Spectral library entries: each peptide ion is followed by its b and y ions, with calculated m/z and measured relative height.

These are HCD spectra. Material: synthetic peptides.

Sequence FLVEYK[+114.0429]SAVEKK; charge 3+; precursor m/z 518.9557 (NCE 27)
	147.113 [3] = y1
	261.160 [20] = b2
	275.208 [5] = y2
	360.228 [2] = b3
	404.250 [3] = y3
	452.267 [2] = y7^2
	503.319 [3] = y4
	533.798 [15] = y8^2
	574.356 [3] = y5
	598.320 [19] = y9^2
	647.854 [100] = y10^2
	661.388 [9] = y6
	704.396 [20] = y11^2
	903.526 [2] = y7
	1066.589 [3] = y8
	1195.632 [1] = y9

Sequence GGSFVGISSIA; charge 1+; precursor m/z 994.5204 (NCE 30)
	202.082 [24] = b3
	349.151 [77] = b4
	448.219 [85] = b5
	505.241 [100] = b6
	618.325 [63] = b7
	705.357 [27] = b8
	792.389 [21] = b9

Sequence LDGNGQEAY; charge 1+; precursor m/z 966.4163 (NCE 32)
	182.081 [49] = y1
	229.118 [72] = b2
	253.118 [19] = y2
	286.140 [21] = b3
	382.161 [24] = y3
	400.183 [46] = b4
	457.204 [100] = b5
	585.263 [36] = b6
	714.305 [41] = b7
	785.342 [21] = b8

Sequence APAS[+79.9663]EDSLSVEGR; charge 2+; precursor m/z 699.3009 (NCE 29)
	169.097 [48] = b2
	175.119 [26] = y1
	232.140 [31] = y2
	240.134 [23] = b3
	361.183 [28] = y3
	460.251 [24] = y4
	536.175 [7] = b5
	547.283 [57] = y5
	651.202 [7] = b6
	660.367 [24] = y6
	663.782 [100] = y12^2
	747.400 [54] = y7
	862.427 [39] = y8
	991.469 [25] = y9
	1158.467 [17] = y10
	1229.505 [15] = y11

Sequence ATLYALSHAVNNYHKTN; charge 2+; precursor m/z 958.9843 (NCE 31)
	133.061 [7] = y1
	286.176 [15] = b3
	362.203 [77] = y3
	449.239 [42] = b4
	499.262 [46] = y4
	520.277 [40] = b5
	599.292 [12] = y10^2
	662.326 [16] = y5
	734.868 [23] = y13^2
	778.386 [14] = b14^2
	816.400 [23] = y14^2
	842.434 [100] = b15^2
	857.452 [26] = b8
	890.411 [38] = y7
	892.958 [49] = b16^2
	928.489 [55] = b9
	989.480 [23] = y8
	1027.557 [31] = b10
	1060.517 [39] = y9
	1197.576 [43] = y10
	1255.643 [14] = b12
	1284.608 [45] = y11
	1418.706 [19] = b13
	1468.729 [20] = y13
	1555.765 [14] = b14

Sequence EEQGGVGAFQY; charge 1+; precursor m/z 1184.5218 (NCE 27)
	259.092 [16] = b2
	310.140 [62] = y2
	387.151 [28] = b3
	444.173 [6] = b4
	457.208 [48] = y3
	501.194 [40] = b5
	528.245 [12] = y4
	585.267 [34] = y5
	600.262 [89] = b6
	657.284 [29] = b7
	684.335 [31] = y6
	728.321 [100] = b8
	741.357 [26] = y7
	798.378 [36] = y8
	875.389 [59] = b9
	926.437 [18] = y9
	1003.448 [26] = b10

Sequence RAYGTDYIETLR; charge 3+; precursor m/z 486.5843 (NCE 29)
	175.119 [9] = y1
	288.203 [5] = y2
	316.192 [5] = y5^2
	389.251 [25] = y3
	391.209 [3] = b3
	397.724 [1] = y6^2
	448.230 [6] = b4
	518.293 [100] = y4
	549.278 [7] = b5
	631.377 [37] = y5
	664.305 [92] = b6
	794.441 [7] = y6
	827.368 [61] = b7
	909.468 [3] = y7
	940.452 [5] = b8

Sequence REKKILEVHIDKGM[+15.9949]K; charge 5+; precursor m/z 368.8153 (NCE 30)
	147.113 [100] = y1
	240.136 [33] = y4^2
	271.674 [67] = b4^2
	282.150 [24] = y7^3
	286.151 [85] = b2
	294.148 [10] = y2
	297.649 [13] = y5^2
	315.173 [13] = y8^3
	328.216 [44] = b5^2
	332.878 [44] = b8^3
	351.170 [43] = y3
	354.191 [17] = y6^2
	378.565 [7] = b9^3
	384.758 [14] = b6^2
	414.246 [87] = b3
	416.259 [9] = b10^3
	422.721 [72] = y7^2
	449.279 [51] = b7^2
	454.602 [29] = b11^3
	472.255 [24] = y8^2
	479.265 [59] = y4
	498.814 [22] = b8^2
	536.776 [35] = y9^2
	542.341 [48] = b4
	567.343 [23] = b9^2
	593.318 [39] = y10^2
	594.292 [46] = y5
	655.425 [9] = b5
	707.376 [29] = y6
	844.435 [11] = y7
	897.552 [6] = b7

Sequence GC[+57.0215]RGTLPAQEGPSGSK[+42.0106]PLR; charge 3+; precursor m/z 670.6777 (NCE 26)
	175.119 [6] = y1
	371.687 [6] = b7^2
	385.256 [23] = y3
	407.205 [18] = b8^2
	442.253 [90] = y8^2
	470.764 [49] = y9^2
	471.235 [25] = b9^2
	532.230 [5] = b5
	535.285 [7] = y10^2
	535.756 [35] = b10^2
	555.361 [5] = y4
	564.267 [27] = b11^2
	599.315 [12] = y11^2
	642.393 [8] = y5
	645.314 [78] = b6
	683.360 [23] = y13^2
	699.415 [33] = y6
	786.447 [23] = y7
	813.404 [40] = b8
	883.500 [100] = y8
	940.521 [75] = y9
	1069.564 [33] = y10
	1070.505 [43] = b10
	1127.526 [40] = b11

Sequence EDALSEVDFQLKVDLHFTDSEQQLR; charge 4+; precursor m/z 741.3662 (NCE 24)
	245.077 [7] = b2
	316.114 [14] = b3
	429.198 [4] = b4
	630.802 [3] = y10^2
	687.344 [14] = y11^2
	688.341 [4] = b12^2
	702.032 [4] = y17^3
	737.875 [4] = b13^2
	740.375 [11] = y18^3
	760.395 [3] = y6
	773.397 [23] = y19^3
	816.412 [28] = y20^3
	845.422 [100] = y21^3
	858.439 [3] = y14^2
	875.422 [1] = y7
	883.117 [18] = y22^3
	906.796 [10] = y23^3
	914.981 [3] = y15^2
	976.469 [6] = y8
	1123.538 [3] = y9

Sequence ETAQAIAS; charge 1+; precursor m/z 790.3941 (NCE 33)
	231.098 [21] = b2
	302.135 [24] = b3
	430.193 [35] = b4
	501.230 [100] = b5
	614.314 [17] = b6

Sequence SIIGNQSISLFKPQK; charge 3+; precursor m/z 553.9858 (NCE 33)
	147.113 [22] = y1
	201.123 [82] = b2
	275.171 [4] = y2
	314.207 [5] = b3
	324.197 [2] = y5^2
	372.224 [100] = y3
	424.255 [5] = y7^2
	480.797 [2] = y8^2
	500.319 [27] = y4
	524.313 [6] = y9^2
	588.343 [8] = y10^2
	645.364 [10] = y11^2
	647.388 [33] = y5
	673.875 [65] = y12^2
	700.362 [7] = b7
	730.417 [53] = y13^2
	760.472 [16] = y6
	813.446 [1] = b8
	847.504 [90] = y7
	960.588 [32] = y8
	1047.620 [42] = y9
	1175.678 [2] = y10

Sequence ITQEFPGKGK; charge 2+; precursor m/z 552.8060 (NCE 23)
	147.113 [11] = y1
	204.134 [13] = y2
	215.139 [31] = b2
	343.198 [7] = b3
	389.251 [4] = y4
	445.740 [64] = y8^2
	472.240 [19] = b4
	486.303 [56] = y5
	496.264 [100] = y9^2
	619.309 [13] = b5
	633.372 [38] = y6
	762.414 [43] = y7
	890.473 [56] = y8
	901.478 [4] = b8
	991.521 [17] = y9

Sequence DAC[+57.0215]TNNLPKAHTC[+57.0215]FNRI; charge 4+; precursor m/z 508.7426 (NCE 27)
	132.102 [3] = y1
	187.071 [22] = b2
	347.102 [5] = b3
	405.700 [5] = y6^2
	415.217 [3] = y10^3
	452.912 [1] = y11^3
	474.229 [2] = y7^2
	490.926 [1] = y12^3
	509.748 [3] = y8^2
	528.940 [11] = y13^3
	549.314 [5] = y4
	562.623 [57] = y14^3
	573.795 [2] = y9^2
	615.966 [100] = y15^3
	622.322 [48] = y10^2
	676.236 [1] = b6
	678.864 [8] = y11^2
	709.345 [4] = y5
	735.885 [11] = y12^2
	792.907 [13] = y13^2
	810.393 [4] = y6
	843.431 [4] = y14^2
	947.452 [1] = y7
	1018.489 [2] = y8